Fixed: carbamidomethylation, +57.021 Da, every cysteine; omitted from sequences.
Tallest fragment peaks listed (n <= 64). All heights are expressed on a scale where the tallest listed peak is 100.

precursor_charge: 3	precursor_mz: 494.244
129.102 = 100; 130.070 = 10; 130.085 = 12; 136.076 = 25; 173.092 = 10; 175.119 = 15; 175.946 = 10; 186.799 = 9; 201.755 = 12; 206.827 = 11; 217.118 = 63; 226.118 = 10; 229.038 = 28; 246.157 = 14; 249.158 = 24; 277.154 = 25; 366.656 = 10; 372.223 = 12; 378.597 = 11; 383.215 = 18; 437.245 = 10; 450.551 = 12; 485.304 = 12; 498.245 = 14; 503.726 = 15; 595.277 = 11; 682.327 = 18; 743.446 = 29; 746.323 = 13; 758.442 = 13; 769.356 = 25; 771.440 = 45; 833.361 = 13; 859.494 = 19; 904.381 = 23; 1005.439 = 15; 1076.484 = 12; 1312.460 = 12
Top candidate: KYLATASTM(+15.99)DHAR
Confidence: high, 99%
Mods: oxidation on M9; Calculated mass: 1479.7140 Da; Backbone bonds with an ion: 10 of 12; Species: Homo sapiens; Peptide ends: one end was not made by the enzyme; Residues whose order the peaks leave open: K1-Y2, T8-M9
Labelled peaks:
immonium Y: 136.076
y1: 175.119
y2: 246.157
y3: 383.215
y4: 498.245
y11^2: 595.277
y6-CH4SO: 682.327
y6: 746.323
y7-CH4SO: 769.356
y7: 833.361
y8: 904.381
y9: 1005.439
y10: 1076.484

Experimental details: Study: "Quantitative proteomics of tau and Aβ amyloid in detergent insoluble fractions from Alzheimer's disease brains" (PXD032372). The sample was taken from Homo sapiens. Experimental condition: material: frontal cortex; clinical group: Alzheimer's disease. The sample was digested using Lys-N. Run on Orbitrap Eclipse, fragmented with HCD.